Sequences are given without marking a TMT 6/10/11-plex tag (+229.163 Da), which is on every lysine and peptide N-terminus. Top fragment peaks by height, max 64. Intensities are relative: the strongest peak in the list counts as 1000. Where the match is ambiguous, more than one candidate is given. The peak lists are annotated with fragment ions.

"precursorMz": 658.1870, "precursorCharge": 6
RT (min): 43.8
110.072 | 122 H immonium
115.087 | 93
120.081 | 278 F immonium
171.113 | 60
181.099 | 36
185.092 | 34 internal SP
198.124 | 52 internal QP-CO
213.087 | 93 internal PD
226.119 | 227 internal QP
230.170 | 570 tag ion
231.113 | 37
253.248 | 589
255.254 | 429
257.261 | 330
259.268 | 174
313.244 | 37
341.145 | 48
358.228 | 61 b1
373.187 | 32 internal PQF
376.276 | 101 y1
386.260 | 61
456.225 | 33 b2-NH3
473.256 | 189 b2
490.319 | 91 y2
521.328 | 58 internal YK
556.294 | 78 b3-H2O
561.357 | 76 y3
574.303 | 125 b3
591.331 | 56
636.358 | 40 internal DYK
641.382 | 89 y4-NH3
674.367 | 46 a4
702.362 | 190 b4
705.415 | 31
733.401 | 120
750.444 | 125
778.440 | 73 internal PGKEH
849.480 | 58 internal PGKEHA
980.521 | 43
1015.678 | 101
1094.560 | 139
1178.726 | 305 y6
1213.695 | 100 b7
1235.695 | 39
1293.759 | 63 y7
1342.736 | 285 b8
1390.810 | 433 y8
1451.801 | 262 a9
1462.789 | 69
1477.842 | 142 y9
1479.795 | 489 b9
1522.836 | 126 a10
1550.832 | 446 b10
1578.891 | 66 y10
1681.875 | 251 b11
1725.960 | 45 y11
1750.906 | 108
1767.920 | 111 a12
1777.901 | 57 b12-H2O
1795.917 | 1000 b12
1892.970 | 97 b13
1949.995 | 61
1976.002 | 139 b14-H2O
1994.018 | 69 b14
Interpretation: QDTQPGKEHAMNPTPQFTSPDYKPANK, probability 0.99
Monoisotopic mass: 3943.0710 Da
Precursor mass error: +1.9 ppm
Matched intensity: 72%
Backbone bonds with an ion: 21 of 26
Taxon: Pisum sativum
Order taken from the database: P5-K7, P15-Q16, Y22-P24

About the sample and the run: The sample originates from Lathyrus oleraceus subsp. oleraceus. Protein isolate from pea seeds, TMT labelling, fractionation into 8 fractions per plex, LC-MS/MS on Q Exactive. Sample details: material: seed protein isolate. Proteins were cut into peptides with trypsin. Tandem mass spectra were obtained on Q Exactive.